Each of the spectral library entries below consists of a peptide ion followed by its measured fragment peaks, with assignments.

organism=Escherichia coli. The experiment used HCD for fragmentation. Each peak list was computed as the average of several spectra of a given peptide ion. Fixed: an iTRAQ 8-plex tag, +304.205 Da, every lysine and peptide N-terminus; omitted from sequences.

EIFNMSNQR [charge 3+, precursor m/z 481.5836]
102.056 10 imm. E
103.055 11
104.054 24 imm. M
110.072 67
136.077 10
139.087 11
141.094 13
143.101 17
145.101 15
145.111 13
147.110 19
149.117 11
153.109 29
156.078 17
160.089 10
163.099 11
163.112 9
166.103 22
171.114 14
175.120 25 y1
201.184 39
203.185 11
205.191 11
219.195 31
221.195 10
223.202 9
259.095 9
261.128 16
305.211 23 cleaved tag
323.223 14
406.258 9 a1
417.223 10 y3
434.255 100 b1
436.254 29
451.318 36
504.256 32 y4
547.340 30 b2
552.366 20
635.297 18 y5
749.340 22 y6
Confidence: firm, 99%